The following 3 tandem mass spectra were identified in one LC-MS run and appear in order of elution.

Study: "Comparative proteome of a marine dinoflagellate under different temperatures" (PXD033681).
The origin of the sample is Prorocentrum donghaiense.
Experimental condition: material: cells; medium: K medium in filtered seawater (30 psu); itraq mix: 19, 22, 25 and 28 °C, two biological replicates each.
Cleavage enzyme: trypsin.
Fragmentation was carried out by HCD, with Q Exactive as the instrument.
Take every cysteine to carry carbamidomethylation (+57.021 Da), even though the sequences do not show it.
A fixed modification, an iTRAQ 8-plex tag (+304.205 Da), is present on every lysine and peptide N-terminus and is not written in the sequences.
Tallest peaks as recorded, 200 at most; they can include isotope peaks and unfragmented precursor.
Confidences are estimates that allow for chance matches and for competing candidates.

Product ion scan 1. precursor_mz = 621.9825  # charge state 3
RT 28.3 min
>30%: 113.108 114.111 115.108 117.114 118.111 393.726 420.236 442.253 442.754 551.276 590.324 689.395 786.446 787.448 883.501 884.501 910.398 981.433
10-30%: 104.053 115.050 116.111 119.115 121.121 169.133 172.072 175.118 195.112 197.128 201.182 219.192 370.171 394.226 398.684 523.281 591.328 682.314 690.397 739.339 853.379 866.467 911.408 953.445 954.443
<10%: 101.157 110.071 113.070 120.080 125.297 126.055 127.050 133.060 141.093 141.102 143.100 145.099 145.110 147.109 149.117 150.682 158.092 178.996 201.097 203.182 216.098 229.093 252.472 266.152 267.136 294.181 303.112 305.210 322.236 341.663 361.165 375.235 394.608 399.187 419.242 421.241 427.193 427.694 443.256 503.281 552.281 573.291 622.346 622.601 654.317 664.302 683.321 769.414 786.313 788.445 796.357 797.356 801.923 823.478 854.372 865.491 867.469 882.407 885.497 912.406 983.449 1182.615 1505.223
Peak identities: {"175.118": "y1 +R", "375.235": "y3 +SL", "590.324": "y5 +SQ", "689.395": "y6 +V", "786.446": "y7 +P", "393.726": "y7++", "883.501": "y8 +P", "442.253": "y8++", "1182.615": "y13", "420.236": "b1 +D", "551.276": "b2 +M", "682.314": "b3 +M", "739.339": "b4 +G", "796.357": "b5 +G", "853.379": "b6 +G", "910.398": "b7 +G", "981.433": "b8 +A", "158.092": "y1-NH3", "573.291": "y5-NH3", "769.414": "y7-NH3", "865.491": "y8-H2O", "866.467": "y8-NH3", "664.302": "b3-H2O", "523.281": "a2", "654.317": "a3", "882.407": "a7", "953.445": "a8", "115.050": "int(GG)", "169.133": "int(PV-CO)", "172.072": "int(GGG)", "195.112": "int(PP)", "197.128": "int(PV)", "216.098": "int(SQ)", "229.093": "int(GGGG)", "294.181": "int(PPV)", "303.112": "int(MGGG)", "104.053": "Imm-M", "305.210": "whole tag", "113.108": "tag reporter", "114.111": "tag reporter", "115.108": "tag reporter", "116.111": "tag reporter", "117.114": "tag reporter", "118.111": "tag reporter", "119.115": "tag reporter", "121.121": "tag reporter", "394.226": "y7++ 13C", "421.241": "b1 13C", "442.754": "y8++ 13C", "443.256": "y8++ 13C2", "552.281": "b2 13C", "591.328": "y5 13C", "683.321": "b3 13C", "690.397": "y6 13C", "787.448": "y7 13C", "788.445": "y7 13C2", "797.356": "b5 13C", "867.469": "y8-NH3 13C", "884.501": "y8 13C", "885.497": "y8 13C2", "911.408": "b7 13C", "912.406": "b7 13C2", "954.443": "a8 13C"}
First choice: DMMGGGGAPPVSQSLR
Confidence: 99%
Mods: only the fixed ones

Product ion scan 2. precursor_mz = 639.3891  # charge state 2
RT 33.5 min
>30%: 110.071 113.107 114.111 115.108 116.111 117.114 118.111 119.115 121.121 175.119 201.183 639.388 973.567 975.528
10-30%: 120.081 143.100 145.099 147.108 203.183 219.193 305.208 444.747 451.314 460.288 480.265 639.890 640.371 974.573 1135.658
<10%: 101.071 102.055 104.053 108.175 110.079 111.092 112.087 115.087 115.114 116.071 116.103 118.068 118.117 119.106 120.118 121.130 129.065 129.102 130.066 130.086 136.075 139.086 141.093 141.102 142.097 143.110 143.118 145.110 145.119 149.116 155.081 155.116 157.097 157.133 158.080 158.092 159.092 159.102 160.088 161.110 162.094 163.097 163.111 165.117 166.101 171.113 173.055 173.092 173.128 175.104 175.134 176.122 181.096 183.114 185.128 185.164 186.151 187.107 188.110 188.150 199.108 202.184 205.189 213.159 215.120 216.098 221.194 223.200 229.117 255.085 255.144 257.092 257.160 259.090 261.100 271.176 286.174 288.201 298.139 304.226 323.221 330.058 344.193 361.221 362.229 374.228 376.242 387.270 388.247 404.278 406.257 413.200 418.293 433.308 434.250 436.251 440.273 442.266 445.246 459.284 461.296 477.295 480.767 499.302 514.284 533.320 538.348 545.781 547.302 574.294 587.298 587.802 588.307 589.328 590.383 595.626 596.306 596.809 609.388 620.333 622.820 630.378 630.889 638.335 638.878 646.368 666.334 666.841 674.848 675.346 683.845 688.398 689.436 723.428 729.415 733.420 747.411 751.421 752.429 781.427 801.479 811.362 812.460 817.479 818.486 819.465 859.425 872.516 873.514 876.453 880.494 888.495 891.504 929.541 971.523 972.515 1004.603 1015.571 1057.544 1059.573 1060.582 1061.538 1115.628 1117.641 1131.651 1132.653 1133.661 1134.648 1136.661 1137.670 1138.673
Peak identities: {"175.119": "y1 +R", "361.221": "y3 +SV", "460.288": "y4 +V", "589.328": "y5 +E", "688.398": "y6 +V", "801.479": "y7 +L", "872.516": "y8 +A", "406.257": "b1 +T", "477.295": "b2 +A", "590.383": "b3 +L", "689.436": "b4 +V", "818.486": "b5 +E", "1004.603": "b7 +VS", "158.092": "y1-NH3", "257.160": "y2-NH3", "344.193": "y3-NH3", "459.284": "b2-H2O", "630.378": "prec-H2O++", "639.388": "prec++", "102.055": "Imm-E", "112.087": "Imm-R-NH3", "113.107": "tag reporter", "114.111": "tag reporter", "115.108": "tag reporter", "115.114": "tag reporter", "116.103": "tag reporter", "116.111": "tag reporter", "117.114": "tag reporter", "118.111": "tag reporter", "118.117": "tag reporter", "119.106": "tag reporter", "119.115": "tag reporter", "120.118": "tag reporter", "121.121": "tag reporter", "176.122": "y1 13C", "639.890": "prec++ 13C", "873.514": "y8 13C"}
First choice: TALVEVSVR
Confidence: 99%
Mods: only the fixed ones

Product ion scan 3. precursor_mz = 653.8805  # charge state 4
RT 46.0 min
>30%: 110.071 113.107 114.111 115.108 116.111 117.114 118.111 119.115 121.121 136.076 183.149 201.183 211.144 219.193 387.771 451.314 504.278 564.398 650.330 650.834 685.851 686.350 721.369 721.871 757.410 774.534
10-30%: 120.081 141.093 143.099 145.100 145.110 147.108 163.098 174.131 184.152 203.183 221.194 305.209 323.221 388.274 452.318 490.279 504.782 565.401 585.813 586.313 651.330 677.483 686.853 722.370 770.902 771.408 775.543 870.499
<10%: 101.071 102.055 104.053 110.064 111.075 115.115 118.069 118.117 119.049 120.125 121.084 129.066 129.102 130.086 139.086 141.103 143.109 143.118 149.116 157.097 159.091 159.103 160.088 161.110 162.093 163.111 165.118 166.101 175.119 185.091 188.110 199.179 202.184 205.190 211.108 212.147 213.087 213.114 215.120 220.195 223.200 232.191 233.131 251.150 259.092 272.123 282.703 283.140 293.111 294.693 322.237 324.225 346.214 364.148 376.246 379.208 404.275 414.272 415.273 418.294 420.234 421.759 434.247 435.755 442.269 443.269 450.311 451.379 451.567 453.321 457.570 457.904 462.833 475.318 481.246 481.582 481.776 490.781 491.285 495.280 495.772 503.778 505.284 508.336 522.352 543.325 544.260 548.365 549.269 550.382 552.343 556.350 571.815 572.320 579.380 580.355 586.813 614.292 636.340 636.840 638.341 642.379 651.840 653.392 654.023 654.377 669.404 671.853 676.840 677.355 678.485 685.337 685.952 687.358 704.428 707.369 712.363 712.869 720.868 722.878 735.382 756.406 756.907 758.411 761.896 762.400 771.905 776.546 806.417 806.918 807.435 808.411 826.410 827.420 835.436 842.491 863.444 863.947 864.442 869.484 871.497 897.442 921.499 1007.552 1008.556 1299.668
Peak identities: {"451.314": "y1 +K", "564.398": "y2 +I", "282.703": "y2++", "677.483": "y3 +I", "774.534": "y4 +P", "387.771": "y4++", "442.269": "b1 +H", "543.325": "b2 +T", "642.379": "b3 +V", "757.410": "b4 +D", "379.208": "b4++", "870.499": "b5 +I", "435.755": "b5++", "1007.552": "b6 +H", "504.278": "b6++", "585.813": "b7++ +Y", "1299.668": "b8 +E", "650.330": "b8++", "685.851": "b9++ +A", "457.570": "b9+++", "721.369": "b10++ +A", "481.246": "b10+++", "770.902": "b11++ +V", "806.417": "b12++ +A", "863.444": "b14++ +GG", "495.280": "b6-H2O++", "676.840": "b9-H2O++", "712.363": "b10-H2O++", "761.896": "b11-H2O++", "414.272": "a1", "871.497": "prec+++", "101.071": "int(AG-CO)", "129.066": "int(AG)", "183.149": "int(IP-CO)", "211.144": "int(IP)", "251.150": "int(IH)", "272.123": "int(EAA)", "293.111": "int(YE)", "324.225": "int(IPI)", "364.148": "int(YEA)", "102.055": "Imm-E", "110.071": "Imm-H", "136.076": "Imm-Y", "305.209": "whole tag", "113.107": "tag reporter", "114.111": "tag reporter", "115.108": "tag reporter", "115.115": "tag reporter", "116.111": "tag reporter", "117.114": "tag reporter", "118.111": "tag reporter", "118.117": "tag reporter", "119.115": "tag reporter", "121.121": "tag reporter", "111.075": "Imm-H 13C", "184.152": "int(IP-CO) 13C", "212.147": "int(IP) 13C", "388.274": "y4++ 13C", "443.269": "b1 13C", "452.318": "y1 13C", "453.321": "y1 13C2", "457.904": "b9+++ 13C", "481.582": "b10+++ 13C", "504.782": "b6++ 13C", "505.284": "b6++ 13C2", "565.401": "y2 13C", "586.313": "b7++ 13C", "586.813": "b7++ 13C2", "650.834": "b8++ 13C", "678.485": "y3 13C", "686.350": "b9++ 13C", "686.853": "b9++ 13C2", "687.358": "b9++ 13C3", "712.869": "b10-H2O++ 13C", "721.871": "b10++ 13C", "722.370": "b10++ 13C2", "722.878": "b10++ 13C3", "758.411": "b4 13C", "762.400": "b11-H2O++ 13C", "771.408": "b11++ 13C", "771.905": "b11++ 13C2", "775.543": "y4 13C", "776.546": "y4 13C2", "863.947": "b14++ 13C", "864.442": "b14++ 13C2", "1008.556": "b6 13C"}
First choice: HTVDIHYEAAVAGGIPIIK
Confidence: 99%
Mods: only the fixed ones